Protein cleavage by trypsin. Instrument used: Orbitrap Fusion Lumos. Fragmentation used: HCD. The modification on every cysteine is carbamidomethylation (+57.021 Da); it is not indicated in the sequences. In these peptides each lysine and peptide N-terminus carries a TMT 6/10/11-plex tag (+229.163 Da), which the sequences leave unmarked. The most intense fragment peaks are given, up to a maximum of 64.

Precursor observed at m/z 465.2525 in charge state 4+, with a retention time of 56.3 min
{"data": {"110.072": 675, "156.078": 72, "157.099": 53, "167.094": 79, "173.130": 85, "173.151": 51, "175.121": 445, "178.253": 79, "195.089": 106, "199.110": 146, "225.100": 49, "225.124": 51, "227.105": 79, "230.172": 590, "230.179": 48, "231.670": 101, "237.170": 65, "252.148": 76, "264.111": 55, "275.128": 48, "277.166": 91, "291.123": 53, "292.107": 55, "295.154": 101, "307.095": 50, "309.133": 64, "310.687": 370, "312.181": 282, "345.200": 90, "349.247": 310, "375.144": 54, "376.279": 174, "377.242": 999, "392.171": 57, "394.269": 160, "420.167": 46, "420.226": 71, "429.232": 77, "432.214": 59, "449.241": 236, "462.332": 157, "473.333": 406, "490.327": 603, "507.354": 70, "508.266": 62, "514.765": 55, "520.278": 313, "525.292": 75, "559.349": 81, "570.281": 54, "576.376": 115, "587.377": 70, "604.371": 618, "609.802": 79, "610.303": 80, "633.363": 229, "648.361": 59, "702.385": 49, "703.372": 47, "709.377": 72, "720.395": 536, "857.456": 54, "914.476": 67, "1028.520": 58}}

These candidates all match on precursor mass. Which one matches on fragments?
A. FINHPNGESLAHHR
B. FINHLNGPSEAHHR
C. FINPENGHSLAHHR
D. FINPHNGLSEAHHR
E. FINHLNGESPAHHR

Option: C; peptide: FINPENGHSLAHHR.

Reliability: high, 99%
Annotated peaks:
ion	m/z
b_1	377.24
immonium H	110.07
b_3	604.37
b_2	490.33
tag ion	230.17
y_6	720.40
y_1	175.12
y_4	520.28
a_1	349.25
y_2	312.18
y_3	449.24
y_5	633.36
a_2	462.33
int(PE-CO)	199.11
a_3	576.38
int(GH)	195.09
y_2-NH3	295.15
int(PE)	227.11
int(GH-CO)	167.09
y_7++	429.23
y_7-H2O++	420.23
y_8	914.48
int(NGH)	309.13
y_3-NH3	432.21
y_9	1028.52
y_9++	514.77
y_7	857.46
y_10-H2O++	570.28
y_3++	225.12
y_6-H2O	702.39
int(HS)	225.10
int(HH)	275.13
y_6-NH3	703.37